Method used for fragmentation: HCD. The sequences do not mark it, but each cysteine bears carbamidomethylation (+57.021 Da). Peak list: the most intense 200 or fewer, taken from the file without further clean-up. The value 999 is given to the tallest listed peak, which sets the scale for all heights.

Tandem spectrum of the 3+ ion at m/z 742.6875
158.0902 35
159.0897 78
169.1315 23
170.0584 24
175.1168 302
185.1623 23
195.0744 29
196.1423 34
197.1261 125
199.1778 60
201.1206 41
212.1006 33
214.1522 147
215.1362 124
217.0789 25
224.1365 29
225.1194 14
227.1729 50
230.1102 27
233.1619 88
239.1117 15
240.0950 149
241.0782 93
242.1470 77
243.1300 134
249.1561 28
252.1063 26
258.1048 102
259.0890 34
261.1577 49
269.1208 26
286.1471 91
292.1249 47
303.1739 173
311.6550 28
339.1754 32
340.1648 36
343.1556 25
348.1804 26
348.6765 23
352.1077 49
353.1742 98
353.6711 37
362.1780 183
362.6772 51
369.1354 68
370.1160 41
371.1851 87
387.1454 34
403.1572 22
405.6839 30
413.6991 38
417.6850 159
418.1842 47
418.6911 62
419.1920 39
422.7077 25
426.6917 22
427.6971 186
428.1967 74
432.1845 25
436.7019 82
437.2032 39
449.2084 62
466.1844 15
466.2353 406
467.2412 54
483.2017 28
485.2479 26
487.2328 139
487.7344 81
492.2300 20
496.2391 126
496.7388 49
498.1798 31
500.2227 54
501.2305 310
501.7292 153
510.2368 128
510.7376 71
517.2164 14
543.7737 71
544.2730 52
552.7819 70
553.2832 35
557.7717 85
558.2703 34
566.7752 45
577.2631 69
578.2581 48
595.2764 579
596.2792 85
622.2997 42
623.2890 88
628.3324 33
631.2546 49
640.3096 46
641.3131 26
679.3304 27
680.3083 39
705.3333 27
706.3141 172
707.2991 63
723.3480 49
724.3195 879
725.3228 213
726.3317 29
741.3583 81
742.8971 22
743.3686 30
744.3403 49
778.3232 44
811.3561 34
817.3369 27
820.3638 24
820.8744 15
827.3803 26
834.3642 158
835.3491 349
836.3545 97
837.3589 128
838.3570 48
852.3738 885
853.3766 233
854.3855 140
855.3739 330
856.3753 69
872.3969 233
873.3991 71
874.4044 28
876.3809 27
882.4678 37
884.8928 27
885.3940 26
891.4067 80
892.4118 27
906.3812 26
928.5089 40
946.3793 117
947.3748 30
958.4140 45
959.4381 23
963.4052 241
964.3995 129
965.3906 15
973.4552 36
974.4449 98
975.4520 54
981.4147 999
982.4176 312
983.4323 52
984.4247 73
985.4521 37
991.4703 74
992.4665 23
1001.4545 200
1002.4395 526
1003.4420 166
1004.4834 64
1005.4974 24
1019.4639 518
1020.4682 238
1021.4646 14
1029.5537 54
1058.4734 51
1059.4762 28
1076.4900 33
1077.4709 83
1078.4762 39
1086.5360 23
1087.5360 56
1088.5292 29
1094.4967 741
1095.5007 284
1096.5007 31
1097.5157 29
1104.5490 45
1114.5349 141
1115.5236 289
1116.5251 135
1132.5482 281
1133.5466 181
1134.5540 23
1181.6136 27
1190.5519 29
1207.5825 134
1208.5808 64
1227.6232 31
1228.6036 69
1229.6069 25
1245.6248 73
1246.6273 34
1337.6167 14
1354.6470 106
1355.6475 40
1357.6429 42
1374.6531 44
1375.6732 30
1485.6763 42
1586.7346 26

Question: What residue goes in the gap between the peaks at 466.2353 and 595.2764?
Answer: The spacing comes out at 129.0411. That corresponds to glutamate (E), residue mass 129.0426.

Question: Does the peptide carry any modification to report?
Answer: No modification to report.

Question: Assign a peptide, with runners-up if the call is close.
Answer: QLFNHTMFILEQEEYQR (0.99)

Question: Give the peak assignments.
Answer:
ion	m/z
y1-NH3	158.0902
y1	175.1168
int. IL-CO	199.1778
a2	214.1522
int. LE-CO	215.1362
b2-H2O	224.1365
b2-NH3	225.1194
int. IL	227.1729
int. EQ-CO	230.1102
int. LF-CO	233.1619
int. HT	239.1117
int. EQ-H2O	240.0950
int. EE-H2O	241.0782
b2	242.1470
int. LE	243.1300
int. NH	252.1063
int. EQ	258.1048
int. EE	259.0890
int. LF	261.1577
y2-NH3	286.1471
int. YQ	292.1249
y2	303.1739
b5-H2O^2+	311.6550
b6-H2O^2+	362.1780
b6-H2O^2+ isotope	362.6772
int. EQE-H2O	369.1354
b6^2+	371.1851
int. EQE	387.1454
y6-H2O^2+	417.6850
y6-H2O^2+ isotope	418.1842
y6^2+	426.6917
b7-H2O^2+	427.6971
b7-H2O^2+ isotope	428.1967
b7^2+	436.7019
b7^2+ isotope	437.2032
y3-NH3	449.2084
y3	466.2353
y3 isotope	467.2412
b4-H2O	485.2479
int. FNHT	500.2227
b8-H2O^2+	501.2305
b8-H2O^2+ isotope	501.7292
b8^2+	510.2368
b8^2+ isotope	510.7376
int. HTMF	517.2164
b9-H2O^2+	557.7717
b9-H2O^2+ isotope	558.2703
b9^2+	566.7752
y4-H2O	577.2631
y4	595.2764
y4 isotope	596.2792
b5-H2O	622.2997
b5-NH3	623.2890
b5	640.3096
b5 isotope	641.3131
b11-NH3^2+	679.3304
b6-H2O	723.3480
y5	724.3195
y5 isotope	725.3228
y5 2nd isotope	726.3317
y6-H2O	834.3642
y6-NH3	835.3491
y6-NH3 isotope	836.3545
y6	852.3738
y6 isotope	853.3766
y6 2nd isotope	854.3855
b7-NH3	855.3739
b7-NH3 isotope	856.3753
b7	872.3969
b7 isotope	873.3991
b7 2nd isotope	874.4044
y7-H2O	963.4052
y7	981.4147
y7 isotope	982.4176
a8	991.4703
a8 isotope	992.4665
b8-H2O	1001.4545
b8-NH3	1002.4395
b8-NH3 isotope	1003.4420
b8	1019.4639
b8 isotope	1020.4682
b8 2nd isotope	1021.4646
y8-H2O	1076.4900
y8-NH3	1077.4709
y8-NH3 isotope	1078.4762
y8	1094.4967
y8 isotope	1095.5007
y8 2nd isotope	1096.5007
a9	1104.5490
b9-H2O	1114.5349
b9-NH3	1115.5236
b9-NH3 isotope	1116.5251
b9	1132.5482
b9 isotope	1133.5466
b9 2nd isotope	1134.5540
y9-NH3	1190.5519
y9	1207.5825
y9 isotope	1208.5808
b10-H2O	1227.6232
b10-NH3	1228.6036
b10-NH3 isotope	1229.6069
b10	1245.6248
b10 isotope	1246.6273
y10-NH3	1337.6167
y10	1354.6470
y10 isotope	1355.6475
b11-NH3	1357.6429
y11	1485.6763
y12	1586.7346